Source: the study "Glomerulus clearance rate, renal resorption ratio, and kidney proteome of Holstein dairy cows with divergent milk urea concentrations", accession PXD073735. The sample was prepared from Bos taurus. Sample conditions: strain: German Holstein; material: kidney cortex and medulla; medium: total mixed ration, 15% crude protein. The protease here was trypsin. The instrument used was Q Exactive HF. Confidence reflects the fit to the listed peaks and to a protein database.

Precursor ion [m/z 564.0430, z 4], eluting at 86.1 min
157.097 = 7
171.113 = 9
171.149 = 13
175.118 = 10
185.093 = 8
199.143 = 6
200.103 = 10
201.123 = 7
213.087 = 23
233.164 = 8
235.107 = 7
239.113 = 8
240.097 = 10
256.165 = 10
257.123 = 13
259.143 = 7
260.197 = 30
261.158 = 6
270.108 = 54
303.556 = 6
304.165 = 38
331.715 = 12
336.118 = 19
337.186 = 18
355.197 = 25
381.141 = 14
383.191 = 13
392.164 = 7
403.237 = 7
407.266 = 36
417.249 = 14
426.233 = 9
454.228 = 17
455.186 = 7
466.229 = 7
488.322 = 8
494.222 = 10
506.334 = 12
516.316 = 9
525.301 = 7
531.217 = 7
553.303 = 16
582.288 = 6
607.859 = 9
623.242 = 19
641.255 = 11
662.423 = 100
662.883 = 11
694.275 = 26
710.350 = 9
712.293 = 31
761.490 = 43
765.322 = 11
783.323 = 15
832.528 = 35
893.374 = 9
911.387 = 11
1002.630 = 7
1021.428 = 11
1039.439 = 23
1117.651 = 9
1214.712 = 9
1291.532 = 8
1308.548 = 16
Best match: YGDFGTAAQQPDGLAVVGVFLK
Est. probability: 99%
Modifications: none; Matched intensity: 79%; Species: Bos taurus
Annotation: 260.20 -> y2 +LK | 407.27 -> y3 +F | 506.33 -> y4 +V | 662.42 -> y6 +VG | 331.72 -> y6++ | 761.49 -> y7 +V | 832.53 -> y8 +A | 1002.63 -> y10 +GL | 1117.65 -> y11 +D | 1214.71 -> y12 +P | 607.86 -> y12++ | 336.12 -> b3 +YGD | 641.26 -> b6 +FGT | 712.29 -> b7 +A | 783.32 -> b8 +A | 911.39 -> b9 +Q | 1039.44 -> b10 +Q | 1308.55 -> b13 +PDG | 488.32 -> y4-H2O | 662.88 -> y13-H2O++ | 623.24 -> b6-H2O | 694.28 -> b7-H2O | 765.32 -> b8-H2O | 893.37 -> b9-H2O | 1021.43 -> b10-H2O | 1291.53 -> b13-NH3 | 157.10 -> internal VG | 171.11 -> internal GL | 171.15 -> internal VV-CO | 185.09 -> internal PD-CO | 199.14 -> internal VV | 200.10 -> internal AQ | 213.09 -> internal PD | 233.16 -> internal FL-CO | 256.17 -> internal VVG | 257.12 -> internal QQ | 261.16 -> internal FL | 270.11 -> internal PDG | 304.17 -> internal GVF | 383.19 -> internal PDGL | 417.25 -> internal GVFL | 454.23 -> internal PDGLA